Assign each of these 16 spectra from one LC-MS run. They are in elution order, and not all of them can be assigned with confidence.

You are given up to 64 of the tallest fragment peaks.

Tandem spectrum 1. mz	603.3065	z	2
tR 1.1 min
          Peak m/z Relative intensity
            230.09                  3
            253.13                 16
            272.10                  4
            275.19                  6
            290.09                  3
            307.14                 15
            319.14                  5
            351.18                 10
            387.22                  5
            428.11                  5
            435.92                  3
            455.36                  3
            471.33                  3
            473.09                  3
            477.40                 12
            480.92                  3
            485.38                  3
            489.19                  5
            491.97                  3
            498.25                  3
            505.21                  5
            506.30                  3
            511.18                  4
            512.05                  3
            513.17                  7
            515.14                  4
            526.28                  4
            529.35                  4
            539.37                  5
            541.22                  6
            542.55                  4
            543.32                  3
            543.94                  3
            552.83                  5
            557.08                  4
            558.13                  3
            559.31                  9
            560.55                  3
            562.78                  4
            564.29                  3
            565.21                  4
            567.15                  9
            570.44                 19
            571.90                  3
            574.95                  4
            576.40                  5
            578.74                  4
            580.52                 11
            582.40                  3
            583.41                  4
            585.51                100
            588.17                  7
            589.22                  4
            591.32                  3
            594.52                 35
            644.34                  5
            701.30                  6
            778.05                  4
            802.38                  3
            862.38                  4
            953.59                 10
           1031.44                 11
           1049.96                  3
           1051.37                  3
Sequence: [TMT6plex]-NSNSK[Acetyl]NDR
Confidence in the match: fairly high
Also possible: none close
Cleavages seen: 4 of 7 | From protein: Chromatin modification-related protein MEAF6 (MEAF6, Q9HAF1) | Location: 70-77
Fragment assignments:
- 290.09: y(2) +DR
- 862.38: y(7)
- 802.38: b(5)
- 1031.44: b(7) +ND
- 272.10: y(2)-H2O
- 387.22: y(3)-NH3
- 644.34: y(5)-NH3
- 594.52: parent-H2O++

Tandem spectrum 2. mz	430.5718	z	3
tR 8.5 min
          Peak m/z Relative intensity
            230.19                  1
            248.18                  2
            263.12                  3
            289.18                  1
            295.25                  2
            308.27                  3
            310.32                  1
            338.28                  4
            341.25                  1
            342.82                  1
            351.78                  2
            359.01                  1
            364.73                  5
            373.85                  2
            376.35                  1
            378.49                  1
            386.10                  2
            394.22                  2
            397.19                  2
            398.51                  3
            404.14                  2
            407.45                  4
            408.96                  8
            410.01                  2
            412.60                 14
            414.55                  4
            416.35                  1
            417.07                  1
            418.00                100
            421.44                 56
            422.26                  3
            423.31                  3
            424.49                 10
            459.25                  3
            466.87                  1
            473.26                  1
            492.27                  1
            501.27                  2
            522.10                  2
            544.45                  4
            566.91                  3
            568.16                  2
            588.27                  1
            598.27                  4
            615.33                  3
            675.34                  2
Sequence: [TMT6plex]-TAAAASEK[Acetyl]NR
Confidence in the match: fairly high
Also possible: none close
Cleavages seen: 4 of 9 | From protein: Leydig cell tumor 10 kDa protein homolog (C19orf53, Q9UNZ5) | Location: 18-27
Fragment assignments:
- 459.25: y(3) +K[Acetyl]NR
- 338.28: y(5)++ +SE
- 544.45: b(4)
- 615.33: b(5) +A
- 308.27: b(5)++
- 501.27: b(8)++ +SEK[Acetyl]
- 424.49: parent-H2O+++

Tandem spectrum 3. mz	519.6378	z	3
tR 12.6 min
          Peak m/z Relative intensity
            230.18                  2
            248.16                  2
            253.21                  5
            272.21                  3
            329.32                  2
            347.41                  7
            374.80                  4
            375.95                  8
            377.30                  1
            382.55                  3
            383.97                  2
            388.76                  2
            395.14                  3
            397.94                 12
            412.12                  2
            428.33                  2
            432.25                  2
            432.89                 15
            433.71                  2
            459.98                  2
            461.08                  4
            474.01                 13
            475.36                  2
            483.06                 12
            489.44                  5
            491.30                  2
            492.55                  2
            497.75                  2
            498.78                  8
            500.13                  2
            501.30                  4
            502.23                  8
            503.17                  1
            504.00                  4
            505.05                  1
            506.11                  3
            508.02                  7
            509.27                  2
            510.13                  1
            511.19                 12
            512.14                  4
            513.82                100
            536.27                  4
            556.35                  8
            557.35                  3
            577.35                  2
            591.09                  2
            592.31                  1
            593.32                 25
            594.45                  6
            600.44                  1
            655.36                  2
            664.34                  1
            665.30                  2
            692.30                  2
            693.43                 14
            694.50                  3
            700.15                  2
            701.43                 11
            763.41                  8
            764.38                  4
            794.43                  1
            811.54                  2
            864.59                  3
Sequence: [TMT6plex]-VVQHTK[Acetyl]GC[Carbamidomethyl]K[TMT6plex]
Confidence in the match: high
Also possible: none close
Cleavages seen: 5 of 8
Fragment assignments:
- 536.27: y(2) +C[Carbamidomethyl]K[TMT6plex]
- 593.32: y(3) +G
- 763.41: y(4) +K[Acetyl]
- 864.59: y(5) +T
- 432.89: y(5)++
- 501.30: y(6)++ +H
- 556.35: b(3) +[TMT6plex]-VVQ
- 693.43: b(4) +H
- 347.41: b(4)++
- 397.94: b(5)++ +T
- 483.06: b(6)++ +K[Acetyl]
- 511.19: b(7)++ +G
- 474.01: b(6)-H2O++
- 502.23: b(7)-H2O++
- 513.82: parent-H2O+++
- 557.35: b(3) 13C
- 594.45: y(3) 13C
- 694.50: b(4) 13C
- 764.38: y(4) 13C

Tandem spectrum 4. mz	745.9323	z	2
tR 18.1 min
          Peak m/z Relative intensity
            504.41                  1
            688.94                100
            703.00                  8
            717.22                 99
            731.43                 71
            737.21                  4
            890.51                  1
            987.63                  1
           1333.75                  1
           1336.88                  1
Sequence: [TMT6plex]-NSGLSK[Acetyl]EQK[TMT6plex]
Confidence in the match: fairly high
Also possible: none close
Cleavages seen: 1 of 8 | From protein: Histone acetyltransferase KAT7 (KAT7, O95251) | Location: 272-280
Fragment assignments:
- 504.41: y(2) +QK[TMT6plex]
- 987.63: b(7)
- 737.21: parent-H2O++

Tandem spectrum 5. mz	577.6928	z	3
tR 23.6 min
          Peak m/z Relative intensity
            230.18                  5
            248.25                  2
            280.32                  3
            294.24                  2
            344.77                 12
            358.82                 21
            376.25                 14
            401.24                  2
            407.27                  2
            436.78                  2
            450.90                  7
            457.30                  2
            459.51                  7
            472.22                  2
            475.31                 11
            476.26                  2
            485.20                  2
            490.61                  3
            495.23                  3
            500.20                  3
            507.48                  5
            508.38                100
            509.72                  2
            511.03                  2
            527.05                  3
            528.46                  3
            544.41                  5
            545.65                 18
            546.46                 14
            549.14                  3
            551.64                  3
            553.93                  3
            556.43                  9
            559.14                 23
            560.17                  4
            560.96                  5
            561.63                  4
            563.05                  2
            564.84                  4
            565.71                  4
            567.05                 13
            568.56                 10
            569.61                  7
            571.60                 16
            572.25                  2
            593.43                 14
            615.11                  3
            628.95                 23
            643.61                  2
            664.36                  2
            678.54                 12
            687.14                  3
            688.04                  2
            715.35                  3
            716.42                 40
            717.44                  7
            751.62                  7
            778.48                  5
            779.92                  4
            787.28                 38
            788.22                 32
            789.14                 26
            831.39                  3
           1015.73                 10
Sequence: [TMT6plex]-K[TMT6plex]EPSDK[Acetyl]AVK[TMT6plex]
Confidence in the match: high
Also possible: none close
Cleavages seen: 4 of 8 | From protein: Matrin-3 (MATR3, P43243) | Location: 693-701
Fragment assignments:
- 376.25: y(1) +K[TMT6plex]
- 475.31: y(2) +V
- 294.24: b(1)++ +[TMT6plex]-K[TMT6plex]
- 593.43: b(6)++
- 628.95: b(7)++ +A
- 678.54: b(8)++ +V
- 457.30: y(2)-H2O
- 358.82: y(4)++ or b(2)++
- 508.38: y(7)++ or b(5)++
- 716.42: y(4) or b(2)
- 1015.73: y(7) or b(5)
- 571.60: parent-H2O+++
- 476.26: y(2) 13C

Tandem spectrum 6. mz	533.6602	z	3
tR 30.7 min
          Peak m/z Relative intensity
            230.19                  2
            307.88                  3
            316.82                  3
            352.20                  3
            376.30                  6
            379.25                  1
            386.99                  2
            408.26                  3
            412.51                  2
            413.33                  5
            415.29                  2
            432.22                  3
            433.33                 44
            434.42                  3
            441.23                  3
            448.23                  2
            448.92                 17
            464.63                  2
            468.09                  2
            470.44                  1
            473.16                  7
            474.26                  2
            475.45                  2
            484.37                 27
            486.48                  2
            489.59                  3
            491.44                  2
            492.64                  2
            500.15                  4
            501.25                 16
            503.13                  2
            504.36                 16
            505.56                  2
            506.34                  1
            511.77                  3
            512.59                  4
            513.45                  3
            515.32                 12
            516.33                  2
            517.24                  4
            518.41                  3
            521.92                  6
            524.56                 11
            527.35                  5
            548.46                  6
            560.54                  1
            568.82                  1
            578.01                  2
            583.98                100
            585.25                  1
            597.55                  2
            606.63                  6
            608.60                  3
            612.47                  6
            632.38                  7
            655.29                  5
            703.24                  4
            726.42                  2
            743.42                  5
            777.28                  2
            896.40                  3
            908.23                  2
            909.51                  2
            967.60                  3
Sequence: [TMT6plex]-TGPAVAK[Acetyl]AQAGK[TMT6plex]
Confidence in the match: high
Also possible: none close
Cleavages seen: 6 of 11 | From protein: Treacle protein (TCOF1, Q13428) | Location: 394-405
Fragment assignments:
- 376.30: y(1) +K[TMT6plex]
- 433.33: y(2) +G
- 504.36: y(3) +A
- 632.38: y(4) +Q
- 352.20: y(5)++ +A
- 726.42: b(6)
- 448.92: b(7)++ +K[Acetyl]
- 967.60: b(8) +A
- 484.37: b(8)++
- 548.46: b(9)++ +Q
- 583.98: b(10)++ +A
- 612.47: b(11)++ +G
- 415.29: y(2)-H2O
- 434.42: y(2) 13C
- 505.56: y(3) 13C

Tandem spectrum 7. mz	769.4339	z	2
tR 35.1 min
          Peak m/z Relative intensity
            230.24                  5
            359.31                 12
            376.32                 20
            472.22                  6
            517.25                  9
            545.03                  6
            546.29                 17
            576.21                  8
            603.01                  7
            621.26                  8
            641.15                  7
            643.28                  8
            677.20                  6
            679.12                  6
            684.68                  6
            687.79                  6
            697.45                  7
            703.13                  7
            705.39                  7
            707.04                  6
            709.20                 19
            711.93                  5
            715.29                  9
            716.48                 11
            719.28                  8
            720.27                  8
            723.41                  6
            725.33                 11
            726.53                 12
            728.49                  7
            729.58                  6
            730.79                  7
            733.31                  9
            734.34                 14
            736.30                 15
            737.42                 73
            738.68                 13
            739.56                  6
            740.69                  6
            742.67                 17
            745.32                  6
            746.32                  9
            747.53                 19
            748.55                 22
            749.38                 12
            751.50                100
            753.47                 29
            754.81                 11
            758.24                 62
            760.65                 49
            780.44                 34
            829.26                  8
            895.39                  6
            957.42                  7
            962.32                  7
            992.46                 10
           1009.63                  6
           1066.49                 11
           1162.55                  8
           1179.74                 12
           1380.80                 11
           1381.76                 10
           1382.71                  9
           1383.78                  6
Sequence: [TMT6plex]-ELGNDAYK[Acetyl]K[TMT6plex]
Confidence in the match: high
Also possible: none close
Cleavages seen: 8 of 8 | From protein: Stress-induced-phosphoprotein 1 (STIP1, P31948) | Location: 230-238
Fragment assignments:
- 376.32: y(1) +K[TMT6plex]
- 546.29: y(2) +K[Acetyl]
- 709.20: y(3) +Y
- 780.44: y(4) +A
- 895.39: y(5) +D
- 1009.63: y(6) +N
- 1066.49: y(7) +G
- 1179.74: y(8) +L
- 472.22: b(2) +[TMT6plex]-EL
- 643.28: b(4) +GN
- 758.24: b(5) +D
- 829.26: b(6) +A
- 992.46: b(7) +Y
- 359.31: b(1) or y(1)-NH3
- 760.65: parent-H2O++

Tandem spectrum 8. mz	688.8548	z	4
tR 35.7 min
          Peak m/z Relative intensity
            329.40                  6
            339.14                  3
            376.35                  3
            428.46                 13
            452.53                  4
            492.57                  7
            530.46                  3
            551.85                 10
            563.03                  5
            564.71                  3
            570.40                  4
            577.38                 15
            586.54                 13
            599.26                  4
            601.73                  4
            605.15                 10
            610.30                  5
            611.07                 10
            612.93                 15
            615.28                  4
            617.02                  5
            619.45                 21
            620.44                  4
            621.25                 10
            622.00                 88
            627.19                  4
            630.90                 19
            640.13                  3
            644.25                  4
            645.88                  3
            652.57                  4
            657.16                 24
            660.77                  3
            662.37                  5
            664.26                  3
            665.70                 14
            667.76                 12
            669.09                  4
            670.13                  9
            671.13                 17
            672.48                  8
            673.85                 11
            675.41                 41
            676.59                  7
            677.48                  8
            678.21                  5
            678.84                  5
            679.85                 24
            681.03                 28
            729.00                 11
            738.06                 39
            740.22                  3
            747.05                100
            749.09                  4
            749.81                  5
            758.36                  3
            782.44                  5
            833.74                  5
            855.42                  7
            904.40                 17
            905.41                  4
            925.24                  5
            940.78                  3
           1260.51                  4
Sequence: [TMT6plex]-AQTSTDAPTSAPSAPPSTPTPSAGK[Acetyl]R
Confidence in the match: fairly high
Also possible: none close
Cleavages seen: 8 of 25 | From protein: SURP and G-patch domain-containing protein 1 (SUGP1, Q8IWZ8) | Location: 99-124
Fragment assignments:
- 657.16: y(6)
- 428.46: y(8)++ +PT
- 619.45: y(12)++
- 747.05: y(15)++ +PSA
- 782.44: y(16)++ +A
- 925.24: y(19)++ +PTS
- 530.46: b(3) +[TMT6plex]-AQT
- 904.40: b(7)
- 551.85: b(9)++ +PT
- 1260.51: b(11) +SA
- 630.90: b(11)++
- 738.06: y(15)-H2O++
- 599.26: b(4)-H2O
- 905.41: b(7) 13C

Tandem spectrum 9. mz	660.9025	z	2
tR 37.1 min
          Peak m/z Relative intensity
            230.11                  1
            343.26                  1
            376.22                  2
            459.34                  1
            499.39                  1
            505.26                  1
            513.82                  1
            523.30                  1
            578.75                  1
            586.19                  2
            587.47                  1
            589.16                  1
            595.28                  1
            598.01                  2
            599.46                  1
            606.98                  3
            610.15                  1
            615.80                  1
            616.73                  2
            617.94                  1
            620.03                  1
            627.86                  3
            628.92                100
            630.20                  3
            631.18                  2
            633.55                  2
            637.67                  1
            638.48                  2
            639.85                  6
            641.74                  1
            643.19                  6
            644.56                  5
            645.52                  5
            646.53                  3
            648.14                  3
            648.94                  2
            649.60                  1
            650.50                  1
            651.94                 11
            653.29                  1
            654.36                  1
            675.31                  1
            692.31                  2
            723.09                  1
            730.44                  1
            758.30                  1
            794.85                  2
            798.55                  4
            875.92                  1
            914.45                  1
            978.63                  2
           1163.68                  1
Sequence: [TMT6plex]-LGVK[Acetyl]EM[Oxidation]K[TMT6plex]
Confidence in the match: medium
Also possible: [TMT6plex]-LLDLNM[Oxidation]K[TMT6plex] (very low)
The fragments do not clearly separate these candidates.
Fragment assignments, taking the likeliest candidate:
- 798.55: b(5)
- 651.94: parent-H2O++

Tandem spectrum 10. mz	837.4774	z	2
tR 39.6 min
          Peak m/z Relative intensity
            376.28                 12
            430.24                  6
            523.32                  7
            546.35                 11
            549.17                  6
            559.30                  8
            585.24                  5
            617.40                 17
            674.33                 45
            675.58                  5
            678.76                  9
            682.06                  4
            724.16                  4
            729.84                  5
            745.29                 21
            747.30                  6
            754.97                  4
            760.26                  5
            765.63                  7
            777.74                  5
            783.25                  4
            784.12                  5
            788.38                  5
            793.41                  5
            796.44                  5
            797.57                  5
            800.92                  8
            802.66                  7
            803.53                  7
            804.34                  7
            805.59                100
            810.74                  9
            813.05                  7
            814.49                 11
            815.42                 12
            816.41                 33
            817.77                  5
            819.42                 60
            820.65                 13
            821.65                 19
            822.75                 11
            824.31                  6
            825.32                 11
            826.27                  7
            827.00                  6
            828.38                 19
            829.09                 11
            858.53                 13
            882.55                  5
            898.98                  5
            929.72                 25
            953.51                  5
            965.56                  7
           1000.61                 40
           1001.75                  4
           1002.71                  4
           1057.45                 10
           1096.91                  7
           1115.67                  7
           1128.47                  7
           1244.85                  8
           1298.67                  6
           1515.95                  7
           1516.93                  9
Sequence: [TMT6plex]-AEEDAALQAK[Acetyl]K[TMT6plex]
Confidence in the match: high
Also possible: none close
Cleavages seen: 8 of 10 | From protein: Treacle protein (TCOF1, Q13428) | Location: 65-75
Fragment assignments:
- 376.28: y(1) +K[TMT6plex]
- 546.35: y(2) +K[Acetyl]
- 617.40: y(3) +A
- 858.53: y(5) +LQ
- 929.72: y(6) +A
- 1000.61: y(7) +A
- 1115.67: y(8) +D
- 430.24: b(2) +[TMT6plex]-AE
- 559.30: b(3) +E
- 674.33: b(4) +D
- 745.29: b(5) +A
- 816.41: b(6) +A
- 1057.45: b(8) +LQ
- 1128.47: b(9) +A
- 1298.67: b(10) +K[Acetyl]
- 788.38: a(6)
- 828.38: parent-H2O++
- 1001.75: y(7) 13C

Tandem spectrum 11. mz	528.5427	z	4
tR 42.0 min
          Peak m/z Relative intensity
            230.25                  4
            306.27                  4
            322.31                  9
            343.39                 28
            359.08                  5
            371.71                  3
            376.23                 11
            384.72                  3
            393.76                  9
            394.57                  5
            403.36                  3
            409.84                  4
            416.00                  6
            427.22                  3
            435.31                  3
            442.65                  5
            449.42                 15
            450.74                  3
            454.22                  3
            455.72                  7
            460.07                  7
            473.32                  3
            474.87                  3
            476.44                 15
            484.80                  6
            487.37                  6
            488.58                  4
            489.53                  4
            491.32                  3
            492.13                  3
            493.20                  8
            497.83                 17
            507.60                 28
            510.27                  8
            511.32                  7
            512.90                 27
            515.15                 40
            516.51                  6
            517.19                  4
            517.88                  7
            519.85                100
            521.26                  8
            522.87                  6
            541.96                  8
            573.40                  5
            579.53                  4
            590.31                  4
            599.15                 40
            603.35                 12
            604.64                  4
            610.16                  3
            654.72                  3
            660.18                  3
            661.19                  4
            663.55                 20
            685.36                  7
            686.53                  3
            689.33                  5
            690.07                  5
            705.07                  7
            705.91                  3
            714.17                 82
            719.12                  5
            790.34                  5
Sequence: [TMT6plex]-EGVK[Acetyl]TENNDHINLK[TMT6plex]
Confidence in the match: high
Also possible: none close
Cleavages seen: 6 of 13 | From protein: Small ubiquitin-related modifier 2 (SUMO2, P61956) | Location: 8-21
Fragment assignments:
- 376.23: y(1) +K[TMT6plex]
- 603.35: y(3) +NL
- 541.96: y(7)++
- 599.15: y(8)++ +N
- 663.55: y(9)++ +E
- 714.17: y(10)++ +T
- 476.44: y(10)+++
- 685.36: b(4)
- 343.39: b(4)++
- 393.76: b(5)++ or y(8)-H2O+++
- 515.15: b(7)++ or b(3)
- 686.53: b(4) 13C

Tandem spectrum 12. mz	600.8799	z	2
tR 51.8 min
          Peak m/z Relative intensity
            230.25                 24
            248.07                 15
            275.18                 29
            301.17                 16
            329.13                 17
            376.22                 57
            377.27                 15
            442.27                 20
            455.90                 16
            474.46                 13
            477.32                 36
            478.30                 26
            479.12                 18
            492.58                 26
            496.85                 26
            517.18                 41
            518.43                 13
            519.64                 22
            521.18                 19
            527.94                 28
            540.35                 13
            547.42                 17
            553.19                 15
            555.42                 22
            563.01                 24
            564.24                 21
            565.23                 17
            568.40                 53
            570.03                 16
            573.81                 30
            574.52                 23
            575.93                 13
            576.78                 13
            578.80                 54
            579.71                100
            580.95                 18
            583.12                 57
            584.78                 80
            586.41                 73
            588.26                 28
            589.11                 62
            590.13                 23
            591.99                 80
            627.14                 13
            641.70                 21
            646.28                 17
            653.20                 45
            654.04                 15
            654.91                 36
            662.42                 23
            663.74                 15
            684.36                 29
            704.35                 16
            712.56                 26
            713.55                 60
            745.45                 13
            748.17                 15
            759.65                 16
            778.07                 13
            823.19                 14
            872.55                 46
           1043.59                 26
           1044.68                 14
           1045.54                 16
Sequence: [TMT6plex]-VLLEK[Acetyl]ATR
Confidence in the match: fairly high
Also possible: none close
Cleavages seen: 4 of 7 | From protein: Calcyclin-binding protein (CACYBP, Q9HB71) | Location: 15-22
Fragment assignments:
- 517.18: y(4)
- 646.28: y(5) +E
- 872.55: y(7) +LL
- 329.13: b(1) +[TMT6plex]-V
- 442.27: b(2) +L
- 555.42: b(3) +L
- 684.36: b(4) +E
- 301.17: a(1)
- 591.99: parent-H2O++

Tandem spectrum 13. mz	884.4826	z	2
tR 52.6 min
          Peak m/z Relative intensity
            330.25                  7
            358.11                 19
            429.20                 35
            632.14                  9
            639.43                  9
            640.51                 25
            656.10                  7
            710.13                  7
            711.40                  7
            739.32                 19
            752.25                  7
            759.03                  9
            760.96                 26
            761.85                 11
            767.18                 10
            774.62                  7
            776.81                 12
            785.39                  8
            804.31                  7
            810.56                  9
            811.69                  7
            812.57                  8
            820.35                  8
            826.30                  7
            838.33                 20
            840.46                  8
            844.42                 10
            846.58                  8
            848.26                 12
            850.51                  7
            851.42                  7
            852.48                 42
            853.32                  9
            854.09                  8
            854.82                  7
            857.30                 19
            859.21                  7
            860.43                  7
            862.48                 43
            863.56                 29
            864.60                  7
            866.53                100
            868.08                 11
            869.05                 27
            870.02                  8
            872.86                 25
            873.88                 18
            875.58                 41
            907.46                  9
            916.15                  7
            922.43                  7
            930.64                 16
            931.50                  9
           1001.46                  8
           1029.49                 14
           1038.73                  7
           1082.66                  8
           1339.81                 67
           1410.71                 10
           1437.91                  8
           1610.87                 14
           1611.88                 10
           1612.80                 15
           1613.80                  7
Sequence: [TMT6plex]-GAAPNVVYTYTGK[Acetyl]R
Confidence in the match: fairly high
Also possible: none close
Cleavages seen: 6 of 13 | From protein: Cleavage and polyadenylation specificity factor subunit 6 (CPSF6, Q16630) | Location: 67-80
Fragment assignments:
- 767.18: y(6)
- 930.64: y(7) +Y
- 1029.49: y(8) +V
- 1339.81: y(11) +PNV
- 1410.71: y(12) +A
- 358.11: b(2) +[TMT6plex]-GA
- 429.20: b(3) +A
- 640.51: b(5) +PN
- 739.32: b(6) +V
- 838.33: b(7) +V
- 1001.46: b(8) +Y
- 820.35: b(7)-H2O
- 330.25: a(2)
- 711.40: a(6)
- 875.58: parent-H2O++
- 931.50: y(7) 13C

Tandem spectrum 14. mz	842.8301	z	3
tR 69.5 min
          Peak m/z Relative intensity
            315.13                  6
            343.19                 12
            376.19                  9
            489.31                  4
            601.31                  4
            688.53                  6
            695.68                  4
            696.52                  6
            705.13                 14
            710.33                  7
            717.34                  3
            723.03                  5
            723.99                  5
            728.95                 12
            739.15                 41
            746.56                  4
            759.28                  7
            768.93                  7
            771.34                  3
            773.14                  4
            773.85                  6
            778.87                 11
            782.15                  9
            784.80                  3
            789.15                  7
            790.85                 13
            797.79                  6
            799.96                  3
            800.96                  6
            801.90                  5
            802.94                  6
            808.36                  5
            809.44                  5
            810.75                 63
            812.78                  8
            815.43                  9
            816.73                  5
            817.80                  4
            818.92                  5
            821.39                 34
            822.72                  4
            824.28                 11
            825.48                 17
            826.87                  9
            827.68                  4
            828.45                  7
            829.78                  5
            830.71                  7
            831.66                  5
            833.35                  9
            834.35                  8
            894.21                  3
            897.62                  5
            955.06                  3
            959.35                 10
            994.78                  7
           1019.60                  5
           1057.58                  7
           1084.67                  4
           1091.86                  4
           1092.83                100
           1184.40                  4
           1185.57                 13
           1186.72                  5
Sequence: [TMT6plex]-IPVAGGDK[Acetyl]AASSK[TMT6plex]PEEIK[TMT6plex]
Confidence in the match: high
Also possible: none close
Cleavages seen: 6 of 17 | From protein: Cyclin-T1 (CCNT1, O60563) | Location: 464-481
Fragment assignments:
- 376.19: y(1) +K[TMT6plex]
- 489.31: y(2) +I
- 959.35: y(14)++
- 994.78: y(15)++ +A
- 1092.83: y(17)++ +PV
- 728.95: y(17)+++
- 343.19: b(1) +[TMT6plex]-I
- 955.06: b(15)++
- 1019.60: b(16)++ +E
- 821.39: b(7)-H2O
- 833.35: b(13)-H2O++ or b(13)-NH3++

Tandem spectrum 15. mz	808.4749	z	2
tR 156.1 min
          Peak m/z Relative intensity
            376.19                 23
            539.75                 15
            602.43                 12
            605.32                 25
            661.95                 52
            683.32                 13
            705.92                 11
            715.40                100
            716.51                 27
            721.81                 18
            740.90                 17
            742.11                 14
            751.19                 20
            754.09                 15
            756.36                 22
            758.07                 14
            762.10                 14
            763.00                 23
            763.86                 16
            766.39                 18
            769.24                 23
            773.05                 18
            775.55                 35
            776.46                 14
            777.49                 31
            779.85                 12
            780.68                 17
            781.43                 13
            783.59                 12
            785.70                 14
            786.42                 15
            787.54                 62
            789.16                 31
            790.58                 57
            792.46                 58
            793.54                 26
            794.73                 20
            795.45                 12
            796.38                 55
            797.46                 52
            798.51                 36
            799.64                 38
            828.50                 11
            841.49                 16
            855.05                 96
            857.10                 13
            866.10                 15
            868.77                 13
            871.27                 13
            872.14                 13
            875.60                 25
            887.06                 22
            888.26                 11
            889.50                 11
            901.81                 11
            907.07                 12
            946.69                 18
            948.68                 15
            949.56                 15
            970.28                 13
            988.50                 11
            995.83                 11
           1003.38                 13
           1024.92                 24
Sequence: [TMT6plex]-DGLSC[Carbamidomethyl]LIVLLQR
Confidence in the match: low
Also possible: none close
Fragment assignments:
- 602.43: b(4)
- 875.60: b(6) +C[Carbamidomethyl]L
- 988.50: b(7) +I
- 799.64: parent-H2O++

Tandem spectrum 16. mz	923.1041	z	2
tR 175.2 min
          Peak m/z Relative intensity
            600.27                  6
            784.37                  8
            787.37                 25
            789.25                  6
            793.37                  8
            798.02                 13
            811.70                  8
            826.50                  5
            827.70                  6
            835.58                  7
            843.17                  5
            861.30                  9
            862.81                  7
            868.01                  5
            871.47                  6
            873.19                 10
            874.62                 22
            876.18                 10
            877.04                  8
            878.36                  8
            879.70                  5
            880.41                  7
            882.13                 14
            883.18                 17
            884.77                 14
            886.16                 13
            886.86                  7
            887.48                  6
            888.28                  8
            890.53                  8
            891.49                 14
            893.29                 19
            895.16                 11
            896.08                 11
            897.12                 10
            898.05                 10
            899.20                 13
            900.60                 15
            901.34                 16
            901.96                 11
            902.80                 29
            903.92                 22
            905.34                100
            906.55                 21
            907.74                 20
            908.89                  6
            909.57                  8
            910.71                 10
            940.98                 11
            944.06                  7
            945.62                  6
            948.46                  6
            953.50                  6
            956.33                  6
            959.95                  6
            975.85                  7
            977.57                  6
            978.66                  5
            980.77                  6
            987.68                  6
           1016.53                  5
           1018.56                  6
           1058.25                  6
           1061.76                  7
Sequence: [TMT6plex]-SLVALALIFAIQK[TMT6plex]
Confidence in the match: fairly high
Also possible: none close
Cleavages seen: 2 of 12 | From protein: Structural maintenance of chromosomes protein 3 (SMC3, Q9UQE7) | Location: 1121-1133
Fragment assignments:
- 835.58: y(5)
- 1061.76: y(7) +LI
- 784.37: b(6)

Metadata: Origin (species): Homo sapiens. Recorded for this sample: material: cells; health: high grade serous ovarian cancer; extract: acetyl-lysine peptide enrichment (acetylome); multiplexed conditions: cell line pairs (platinum-sensitive and resistant), carboplatin 8 h, 24 h or vehicle, plus bridge channel. Digestion protease: trypsin. These are CID spectra acquired on Orbitrap Fusion. Fragment m/z values are accurate only to about 0.5.